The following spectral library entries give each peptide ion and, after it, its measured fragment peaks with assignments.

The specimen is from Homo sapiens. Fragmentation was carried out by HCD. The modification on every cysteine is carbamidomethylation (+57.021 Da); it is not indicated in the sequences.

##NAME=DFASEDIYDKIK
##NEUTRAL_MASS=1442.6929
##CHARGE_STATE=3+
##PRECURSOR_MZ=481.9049
# m/e;abundance;label
120.081;180;immonium F
129.103;213;y1-H2O
130.065;60;
130.087;83;y1-NH3
131.082;102;internal-AS-CO
136.076;140;immonium Y
141.066;31;internal-AS-H2O
147.113;96;y1
159.077;83;internal-AS
171.076;27;
172.076;42;
173.129;22;
175.087;116;
175.119;45;
187.087;41;
189.087;114;internal-SE-CO
190.086;47;
191.118;27;
199.072;39;internal-SE-H2O
201.124;87;
217.083;85;internal-SE
217.097;67;
218.081;23;
226.119;41;
227.067;22;internal-ED-H2O
230.129;39;
235.108;1000;a2
244.130;86;internal-DK
245.077;28;internal-ED
245.093;31;b2-H2O
253.076;22;
258.124;24;
260.198;71;y2
263.103;128;b2
270.109;40;
281.071;28;
299.103;25;
314.099;23;internal-SED-H2O
332.110;161;internal-SED
357.213;29;internal-DKI
385.136;25;
388.293;103;y3
389.183;27;
392.183;31;internal-DIY
400.199;31;
403.147;79;internal-ASED
407.193;88;internal-YDK
446.206;22;
447.751;22;y7(2+)
503.267;45;y8-H2O(2+)
503.319;100;y4
520.278;87;internal-IYDK
555.790;34;y9(2+)
591.307;28;y10(2+)
633.362;25;
648.372;20;y5-H2O
666.383;289;y5
704.381;20;
705.391;65;
748.390;30;
779.468;75;y6
804.454;24;
894.494;175;y7
1023.542;37;y8
Estimated probability: 0.99

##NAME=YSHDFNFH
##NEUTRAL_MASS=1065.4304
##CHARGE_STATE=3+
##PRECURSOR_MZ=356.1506
# m/e;abundance;label
102.055;20;
103.054;16;
104.053;16;
107.049;21;
110.071;695;immonium H
119.049;289;
120.081;389;immonium F
122.072;18;
136.075;1000;immonium Y
137.103;21;
137.116;43;
143.118;21;
147.044;113;
152.082;49;
155.127;48;
156.076;654;y1
166.061;64;
167.092;55;
179.093;36;
180.077;19;
181.108;16;
185.127;77;
190.061;18;
195.087;42;
197.103;126;internal-SH-CO
207.087;34;internal-SH-H2O
208.071;112;
219.149;16;
225.098;358;internal-SH
234.122;27;internal-FN-CO
235.107;51;internal-DF-CO
238.140;19;
253.092;87;internal-HD
255.170;24;
256.164;60;
257.141;17;
262.117;23;internal-FN
263.101;44;internal-DF
285.008;84;
285.134;40;y2-H2O
303.144;105;y2
322.113;40;internal-SHD-H2O
325.211;132;
340.124;110;internal-SHD
376.243;20;
377.145;58;internal-DFN
382.150;25;
400.163;53;y3-NH3
408.673;59;y6(2+)
417.187;37;y3
428.155;20;
452.189;37;y7(2+)
466.262;21;
484.276;35;
486.159;23;
487.192;27;internal-SHDF
503.187;20;b4
514.205;29;internal-HDFN
564.253;30;y4
601.235;35;
602.231;25;
661.273;24;y5-H2O
662.257;25;y5-NH3
679.280;70;y5
Estimated probability: 0.99

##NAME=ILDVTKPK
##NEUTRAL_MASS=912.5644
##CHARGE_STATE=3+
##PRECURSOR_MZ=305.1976
# m/e;abundance;label
127.088;31;
129.103;729;y1-H2O
130.087;49;y1-NH3
138.092;19;
142.087;32;
147.114;88;y1
155.119;10;
156.103;18;
157.135;81;
169.098;43;
173.130;19;internal-VT-CO
183.114;432;internal-VT-H2O
187.109;522;internal-DV-CO
199.182;206;a2
201.125;367;internal-VT
207.143;20;
209.130;41;
212.141;82;internal-TK-H2O
215.104;103;internal-DV
226.157;383;y2-H2O
227.140;33;y2-NH3
227.178;32;b2
229.120;416;internal-LD
230.152;378;internal-TK
244.167;1000;y2
286.694;52;y5(2+)
298.142;10;internal-DVT-H2O
300.194;29;
311.210;34;internal-VTK-H2O
316.153;89;internal-DVT
328.188;21;internal-LDV
329.222;42;internal-VTK
336.242;19;
342.204;56;b3
344.208;46;y6(2+)
354.252;52;y3-H2O
372.263;175;y3
400.750;50;y7(2+)
411.226;22;
426.235;47;
429.237;22;internal-LDVT
444.248;26;internal-DVTK
455.302;59;y4-H2O
473.312;692;y4
483.297;17;
541.302;18;
554.370;66;y5-H2O
559.315;22;
572.381;676;y5
669.397;50;y6-H2O
687.408;675;y6
Estimated probability: 0.99

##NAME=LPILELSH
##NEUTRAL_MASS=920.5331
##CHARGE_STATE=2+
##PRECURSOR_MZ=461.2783
# m/e;abundance;label
110.072;44;immonium H
120.082;38;
129.103;21;
136.077;24;
147.114;11;
149.046;23;
156.078;142;y1
167.057;83;
175.120;23;
183.151;230;a2
207.026;25;
211.146;149;b2
223.065;21;
225.044;26;
225.100;31;y2-H2O
239.093;24;
243.111;87;y2
243.135;11;internal-LE
322.189;10;
324.229;37;b3
341.020;67;
343.000;11;
356.189;45;
359.031;1000;
404.735;207;y7(2+)
429.092;423;
435.274;32;
445.124;56;
453.273;29;internal-PILE
467.228;20;y4-H2O
485.239;63;y4
566.358;10;b5
598.324;229;y5
711.410;108;y6
808.462;51;y7
Estimated probability: 0.99

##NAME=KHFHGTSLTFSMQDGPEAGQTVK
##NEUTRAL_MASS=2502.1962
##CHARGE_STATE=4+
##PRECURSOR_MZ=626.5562
# m/e;abundance;label
110.071;104;immonium H
120.081;367;immonium F
127.086;109;internal-GP-CO
129.102;299;y1-H2O
130.086;108;y1-NH3
136.075;63;
147.113;273;y1
155.081;113;internal-GP
173.128;129;
199.107;119;internal-PE-CO
221.127;112;
224.102;66;
227.065;66;
227.102;232;internal-PE
230.075;131;
244.093;244;internal-QD
260.106;115;internal-MQ
284.007;159;
299.097;129;
313.023;62;
335.132;63;
347.227;141;y3
406.216;130;y8-H2O(2+)
415.223;781;y8(2+)
440.739;67;
443.731;127;y9(2+)
454.737;127;b8(2+)
496.256;158;b9-H2O(2+)
505.265;387;b9(2+)
505.760;176;
520.261;166;
532.308;926;y5
539.778;63;
547.773;69;
550.285;165;b4
556.276;128;y11-H2O(2+)
569.792;399;b10-H2O(2+)
578.798;426;b10(2+)
600.305;117;
603.344;967;y6
604.798;148;
613.308;1000;b11-H2O(2+)
622.312;961;b11(2+)
678.830;226;b12-H2O(2+)
687.827;293;b12(2+)
696.352;69;
714.374;260;y7-H2O
732.387;425;y7
751.858;119;b13(2+)
809.373;107;b14(2+)
825.395;167;
828.879;135;b15-H2O(2+)
829.442;875;y8
837.886;141;b15(2+)
838.388;200;b15(2+) 13C
886.459;575;y9
908.467;154;b8
983.473;128;y10-H2O
991.494;66;
993.483;113;
1001.487;639;y10
1009.519;137;b9
1112.525;137;y11-NH3
1156.585;66;b10
Estimated probability: 0.99

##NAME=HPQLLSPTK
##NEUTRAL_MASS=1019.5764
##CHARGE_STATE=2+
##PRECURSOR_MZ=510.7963
# m/e;abundance;label
110.072;690;immonium H
115.087;38;
129.103;275;y1-H2O
130.087;153;y1-NH3
136.076;108;
138.066;47;
147.113;276;y1
171.113;42;internal-PT-CO
175.119;85;
187.145;33;
198.124;40;internal-PQ-CO
199.108;58;internal-PT
223.108;80;
226.119;198;internal-PQ
230.150;37;y2-H2O
235.119;397;b2
248.161;101;y2
306.160;192;
322.917;21;
327.203;46;y3-H2O
339.203;109;internal-PQL
345.168;188;b3-H2O
345.213;268;y3
375.663;37;
417.180;48;
421.185;33;
426.235;39;
432.246;205;y4
433.256;60;
433.756;93;y8-NH3(2+)
442.267;581;y8(2+)
452.286;49;internal-PQLL
455.240;45;
473.259;39;
492.786;78;
493.279;177;
501.791;1000;prec-H2O(2+)
539.324;93;internal-PQLLS
545.333;82;y5
565.606;86;
571.336;62;b5-H2O
589.347;58;b5
591.293;165;
598.629;59;
619.315;97;
619.815;131;
640.355;81;
658.389;215;
659.383;73;
662.329;153;
667.284;36;
669.838;84;
676.378;185;b6
750.318;36;
763.380;33;
769.450;91;y7-NH3
778.275;45;
786.473;196;y7
828.479;44;
838.457;52;
856.476;131;b8-H2O
865.515;52;y8-H2O
874.477;63;b8
883.527;588;y8
Estimated probability: 0.99